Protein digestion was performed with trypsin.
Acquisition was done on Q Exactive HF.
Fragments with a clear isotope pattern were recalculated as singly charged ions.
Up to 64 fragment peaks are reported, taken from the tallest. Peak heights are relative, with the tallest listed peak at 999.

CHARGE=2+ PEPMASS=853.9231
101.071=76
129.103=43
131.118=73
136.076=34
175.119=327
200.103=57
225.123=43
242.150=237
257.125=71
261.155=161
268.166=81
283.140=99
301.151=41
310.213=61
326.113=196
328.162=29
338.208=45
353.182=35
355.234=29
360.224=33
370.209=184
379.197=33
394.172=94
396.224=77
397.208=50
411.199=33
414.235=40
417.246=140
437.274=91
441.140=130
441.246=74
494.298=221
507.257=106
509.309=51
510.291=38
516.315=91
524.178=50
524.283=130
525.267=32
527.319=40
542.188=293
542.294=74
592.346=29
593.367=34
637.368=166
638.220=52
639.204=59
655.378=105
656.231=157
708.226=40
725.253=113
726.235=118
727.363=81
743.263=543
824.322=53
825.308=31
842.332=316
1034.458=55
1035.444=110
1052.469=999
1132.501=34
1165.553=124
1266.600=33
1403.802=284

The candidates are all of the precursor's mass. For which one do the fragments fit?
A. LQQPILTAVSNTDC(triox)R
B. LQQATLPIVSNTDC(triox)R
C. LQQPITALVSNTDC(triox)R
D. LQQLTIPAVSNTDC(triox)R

B, that is, LQQATLPIVSNTDC(triox)R. Counting the matched b and y ions gives 9 for A, 15 for B, 9 for C and 9 for D.

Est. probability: 90%
Ion assignments: 175.119 y(1), 326.113 y(2), 441.140 y(3), 542.188 y(4), 656.231 y(5), 743.263 y(6), 842.332 y(7), 1052.469 y(9), 1165.553 y(10), 1266.600 y(11), 242.150 b(2), 370.209 b(3), 441.246 b(4), 542.294 b(5), 655.378 b(6), 524.178 y(4)-H2O, 638.220 y(5)-H2O, 639.204 y(5)-NH3, 725.253 y(6)-H2O, 726.235 y(6)-NH3, 824.322 y(7)-H2O, 825.308 y(7)-NH3, 1034.458 y(9)-H2O, 1035.444 y(9)-NH3, 225.123 b(2)-NH3, 353.182 b(3)-NH3, 524.283 b(5)-H2O, 525.267 b(5)-NH3, 637.368 b(6)-H2O, 200.103 internal QA, 257.125 internal QQ, 283.140 internal QAT-H2O, 301.151 internal QAT, 310.213 internal PIV, 328.162 internal QQA, 414.235 internal QATL, 101.071 immonium Q